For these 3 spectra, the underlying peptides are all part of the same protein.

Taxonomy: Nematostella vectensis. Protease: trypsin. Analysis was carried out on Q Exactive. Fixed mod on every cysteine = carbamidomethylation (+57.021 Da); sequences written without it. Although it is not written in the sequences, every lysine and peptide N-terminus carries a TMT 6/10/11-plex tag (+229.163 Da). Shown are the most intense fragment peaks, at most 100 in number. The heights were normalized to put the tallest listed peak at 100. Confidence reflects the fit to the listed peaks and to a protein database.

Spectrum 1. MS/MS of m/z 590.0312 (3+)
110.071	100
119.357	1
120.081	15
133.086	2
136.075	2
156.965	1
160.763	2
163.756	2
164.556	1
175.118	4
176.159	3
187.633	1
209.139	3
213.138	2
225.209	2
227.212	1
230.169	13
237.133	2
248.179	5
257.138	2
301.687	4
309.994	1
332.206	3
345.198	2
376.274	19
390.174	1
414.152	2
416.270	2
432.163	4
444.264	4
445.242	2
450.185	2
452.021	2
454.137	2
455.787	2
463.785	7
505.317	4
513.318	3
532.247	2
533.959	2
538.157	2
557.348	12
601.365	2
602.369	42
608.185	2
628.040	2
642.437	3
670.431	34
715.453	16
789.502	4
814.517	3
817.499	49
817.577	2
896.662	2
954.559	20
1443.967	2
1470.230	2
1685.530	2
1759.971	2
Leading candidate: DVLLFHVLPEK (prob. 0.99)
Assigned peaks: 376.274 (y1 +K) | 505.317 (y2 +E) | 602.369 (y3 +P) | 301.687 (y3 2+) | 715.453 (y4 +L) | 814.517 (y5 +V) | 345.198 (b1 +D) | 444.264 (b2 +V) | 557.348 (b3 +L) | 670.431 (b4 +L) | 817.499 (b5 +F) | 954.559 (b6 +H) | 416.270 (a2) | 642.437 (a4) | 789.502 (a5) | 209.139 (HV-CO internal) | 237.133 (HV internal) | 110.071 (Imm-H) | 120.081 (Imm-F) | 230.169 (cleaved tag)

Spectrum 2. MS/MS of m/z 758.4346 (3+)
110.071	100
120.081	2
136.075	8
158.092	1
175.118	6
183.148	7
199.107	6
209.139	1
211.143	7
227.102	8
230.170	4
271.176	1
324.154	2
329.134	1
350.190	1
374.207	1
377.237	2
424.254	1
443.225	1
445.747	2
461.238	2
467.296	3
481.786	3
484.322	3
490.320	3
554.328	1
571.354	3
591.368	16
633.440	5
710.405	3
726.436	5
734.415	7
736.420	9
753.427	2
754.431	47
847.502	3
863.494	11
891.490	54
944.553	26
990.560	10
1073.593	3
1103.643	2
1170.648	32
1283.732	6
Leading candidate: FLTYHVLPEPLYSPVLR (prob. 0.99)
Assigned peaks: 175.118 (y1 +R) | 484.322 (y4 +PVL) | 571.354 (y5 +S) | 734.415 (y6 +Y) | 847.502 (y7 +L) | 424.254 (y7 2+) | 944.553 (y8 +P) | 1073.593 (y9 +E) | 1170.648 (y10 +P) | 1283.732 (y11 +L) | 377.237 (b1 +F) | 490.320 (b2 +L) | 591.368 (b3 +T) | 754.431 (b4 +Y) | 891.490 (b5 +H) | 990.560 (b6 +V) | 1103.643 (b7 +L) | 158.092 (y1-NH3) | 271.176 (y2-NH3) | 467.296 (y4-NH3) | 554.328 (y5-NH3) | 736.420 (b4-H2O) | 726.436 (a4) | 863.494 (a5) | 183.148 (LP-CO internal) | 199.107 (PE-CO internal) | 211.143 (LP internal) | 227.102 (PE internal) | 324.154 (PEP internal) | 374.207 (PLY internal) | 461.238 (PLYS internal) | 110.071 (Imm-H) | 120.081 (Imm-F) | 136.075 (Imm-Y) | 230.170 (cleaved tag)

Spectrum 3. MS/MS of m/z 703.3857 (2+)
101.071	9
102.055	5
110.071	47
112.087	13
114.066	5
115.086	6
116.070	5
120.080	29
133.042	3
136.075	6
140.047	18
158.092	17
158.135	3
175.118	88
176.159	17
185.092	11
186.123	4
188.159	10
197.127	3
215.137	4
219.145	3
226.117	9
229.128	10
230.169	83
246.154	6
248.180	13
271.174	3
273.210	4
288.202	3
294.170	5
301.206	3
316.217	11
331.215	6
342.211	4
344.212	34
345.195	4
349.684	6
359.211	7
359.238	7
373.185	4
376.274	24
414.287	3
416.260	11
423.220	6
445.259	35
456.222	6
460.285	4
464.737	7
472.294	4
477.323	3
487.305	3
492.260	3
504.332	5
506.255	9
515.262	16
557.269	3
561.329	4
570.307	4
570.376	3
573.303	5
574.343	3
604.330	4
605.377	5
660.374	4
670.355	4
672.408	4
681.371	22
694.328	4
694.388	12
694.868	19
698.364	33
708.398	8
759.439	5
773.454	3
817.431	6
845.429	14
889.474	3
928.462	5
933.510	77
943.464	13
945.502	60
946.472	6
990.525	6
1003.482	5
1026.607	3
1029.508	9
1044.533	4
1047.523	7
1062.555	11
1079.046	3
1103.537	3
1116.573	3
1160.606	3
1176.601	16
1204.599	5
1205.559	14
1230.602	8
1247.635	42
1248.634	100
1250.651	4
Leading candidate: NEPQFTTLAR (prob. 0.99)
Assigned peaks: 175.118 (y1 +R) | 246.154 (y2 +A) | 359.238 (y3 +L) | 460.285 (y4 +T) | 561.329 (y5 +T) | 708.398 (y6 +F) | 933.510 (y8 +PQ) | 1062.555 (y9 +E) | 344.212 (b1 +N) | 570.307 (b3 +EP) | 698.364 (b4 +Q) | 845.429 (b5 +F) | 946.472 (b6 +T) | 1047.523 (b7 +T) | 1160.606 (b8 +L) | 158.092 (y1-NH3) | 229.128 (y2-NH3) | 342.211 (y3-NH3) | 1044.533 (y9-H2O) | 456.222 (b2-NH3) | 928.462 (b6-H2O) | 1029.508 (b7-H2O) | 316.217 (a1) | 445.259 (a2) | 817.431 (a5) | 694.868 (precursor-NH3 2+) | 373.185 (PQF internal) | 101.071 (Imm-Q) | 102.055 (Imm-E) | 112.087 (Imm-R-NH3) | 120.080 (Imm-F) | 230.169 (cleaved tag)

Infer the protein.
FAS1 domain-containing protein (NEMVEDRAFT_v1g238669, A7RJ38).

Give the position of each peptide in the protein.
DVLLFHVLPEK (180-190), FLTYHVLPEPLYSPVLR (315-331), NEPQFTTLAR (530-539).

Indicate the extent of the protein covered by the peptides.
Coverage by residue: 38 of 577 (7%).